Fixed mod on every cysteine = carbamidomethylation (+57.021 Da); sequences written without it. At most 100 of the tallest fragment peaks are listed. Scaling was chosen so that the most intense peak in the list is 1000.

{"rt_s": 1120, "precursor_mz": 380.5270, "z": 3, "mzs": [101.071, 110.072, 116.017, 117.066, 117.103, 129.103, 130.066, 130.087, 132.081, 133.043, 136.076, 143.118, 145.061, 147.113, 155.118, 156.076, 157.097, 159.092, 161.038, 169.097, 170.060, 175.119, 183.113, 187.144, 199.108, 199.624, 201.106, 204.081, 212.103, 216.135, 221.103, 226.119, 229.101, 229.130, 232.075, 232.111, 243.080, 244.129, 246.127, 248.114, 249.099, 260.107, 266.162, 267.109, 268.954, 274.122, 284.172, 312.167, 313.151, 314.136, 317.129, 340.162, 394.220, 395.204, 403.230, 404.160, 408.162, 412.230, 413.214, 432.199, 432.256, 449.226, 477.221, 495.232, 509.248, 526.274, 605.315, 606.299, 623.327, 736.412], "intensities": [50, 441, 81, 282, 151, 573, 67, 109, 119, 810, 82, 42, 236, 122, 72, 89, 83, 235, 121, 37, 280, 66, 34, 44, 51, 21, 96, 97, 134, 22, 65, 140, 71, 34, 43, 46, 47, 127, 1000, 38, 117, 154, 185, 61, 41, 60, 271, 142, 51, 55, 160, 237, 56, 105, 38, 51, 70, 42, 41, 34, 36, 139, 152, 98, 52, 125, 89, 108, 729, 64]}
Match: SGVCIPNQHK [very strong, 99%]
PTMs: only the fixed ones
Calculated monoisotopic mass: 1138.5553 Da
Matched intensity: 55%
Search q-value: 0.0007
Peaks accounted for: 101.071 [imm Q] | 110.072 [imm H] | 117.066 [a2] | 129.103 [y1-H2O] | 130.087 [y1-NH3] | 133.043 [imm C(cam)] | 145.061 [b2] | 147.113 [y1] | 216.135 [a3] | 226.119 [b3-H2O] | 244.129 [b3] | 266.162 [y2-H2O] | 284.172 [y2] | 312.167 [y5²⁺] | 317.129 [internal GVC] | 340.162 [internal PNQ] | 394.220 [y3-H2O] | 395.204 [y3-NH3] | 404.160 [b4] | 412.230 [y3] | 477.221 [internal PNQH] | 509.248 [y4-NH3] | 526.274 [y4] | 606.299 [y5-NH3] | 623.327 [y5] | 736.412 [y6]

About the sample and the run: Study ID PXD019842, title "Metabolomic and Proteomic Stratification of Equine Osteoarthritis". Sample origin: Equus caballus. The sample: material: synovial fluid; extract: native (no depletion). Digestion: trypsin. Spectra were acquired on Q Exactive.